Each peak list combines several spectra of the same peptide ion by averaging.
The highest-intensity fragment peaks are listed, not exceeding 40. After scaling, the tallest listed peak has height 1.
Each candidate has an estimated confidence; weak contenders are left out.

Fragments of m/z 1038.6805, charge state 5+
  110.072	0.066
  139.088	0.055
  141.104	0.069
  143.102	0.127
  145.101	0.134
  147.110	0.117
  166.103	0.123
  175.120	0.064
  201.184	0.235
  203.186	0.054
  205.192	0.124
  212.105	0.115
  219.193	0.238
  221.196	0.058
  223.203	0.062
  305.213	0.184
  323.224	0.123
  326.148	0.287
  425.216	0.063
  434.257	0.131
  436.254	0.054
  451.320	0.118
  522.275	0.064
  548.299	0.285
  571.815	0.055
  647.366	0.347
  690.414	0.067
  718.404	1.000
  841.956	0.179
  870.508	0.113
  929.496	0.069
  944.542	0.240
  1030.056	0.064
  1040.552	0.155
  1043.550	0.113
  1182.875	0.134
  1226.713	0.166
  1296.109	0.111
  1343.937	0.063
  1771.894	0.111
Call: [+304.2054]-ENVAPNNVDNN[+0.9840]GVN[+0.9840]TGSGGTMLHSDGSSMNN[+0.9840]DGMTK[+304.2054]DEEHK[+304.2054]
P(correct): 10%
Runners-up: [+304.2054]-ENVAPNNVDN[+0.9840]N[+0.9840]GVNTGSGGTMLHSDGSSMNN[+0.9840]DGMTK[+304.2054]DEEHK[+304.2054] [10%]; [+304.2054]-ENVAPNNVDNN[+0.9840]GVN[+0.9840]TGSGGTMLHSDGSSMN[+0.9840]NDGMTK[+304.2054]DEEHK[+304.2054] [10%]; [+304.2054]-ENVAPNNVDN[+0.9840]N[+0.9840]GVNTGSGGTMLHSDGSSMN[+0.9840]NDGMTK[+304.2054]DEEHK[+304.2054] [10%]; another sequence or form [60%]
Assignments (best match): 110.072 is H immonium; 212.105 is PN internal; 305.213 is tag ion; 326.148 is PNN internal; 425.216 is PNNV internal; 434.257 is b1; 451.320 is y1; 548.299 is b2; 647.366 is b3; 690.414 is a4; 718.404 is b4; 841.956 is y9^2+; 929.496 is b6; 1043.550 is b7; 1296.109 is y18^2+

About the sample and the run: The sample material stems from Escherichia coli. Fragmentation type: HCD.